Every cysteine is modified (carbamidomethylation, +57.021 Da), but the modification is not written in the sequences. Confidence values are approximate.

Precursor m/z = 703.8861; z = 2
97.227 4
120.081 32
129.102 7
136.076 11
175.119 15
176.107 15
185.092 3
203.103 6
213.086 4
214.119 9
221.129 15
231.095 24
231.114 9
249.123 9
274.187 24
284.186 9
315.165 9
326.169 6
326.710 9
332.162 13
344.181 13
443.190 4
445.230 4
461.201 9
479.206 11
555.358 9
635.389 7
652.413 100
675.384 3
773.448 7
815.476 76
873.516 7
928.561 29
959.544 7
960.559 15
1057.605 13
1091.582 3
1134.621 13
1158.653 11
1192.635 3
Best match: FTTEIYPPGLLR
ID confidence: firm
Chemical formula: C67H103N15O18 | Calculated monoisotopic mass: 1405.7606 Da | Mass error: -2.1 ppm | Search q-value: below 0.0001 | Protein: TonB-dependent receptor (MXAN_6044, Q1CZJ4) | Location: 261-272 | Neutral mass: 1405.758 Da
What each peak is: 120.081 [imm F]; 136.076 [imm Y]; 175.119 [y1]; 185.092 [TT-H2O internal]; 203.103 [TT internal]; 221.129 [a2]; 231.114 [b2-H2O]; 249.123 [b2]; 326.169 [TEI-H2O internal]; 326.710 [y6(2+)]; 332.162 [b3-H2O]; 344.181 [TEI internal]; 445.230 [TTEI internal]; 461.201 [b4-H2O]; 555.358 [y5]; 635.389 [y6-NH3]; 652.413 [y6]; 815.476 [y7]; 928.561 [y8]; 1057.605 [y9]; 1158.653 [y10]

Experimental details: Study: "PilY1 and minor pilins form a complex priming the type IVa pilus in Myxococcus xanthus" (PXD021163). The sample was obtained from Myxococcus xanthus DK 1622. Conditions of this sample: strain: DK1622 derivative. The peptides come from proteins digested with trypsin. Instrument = Q Exactive.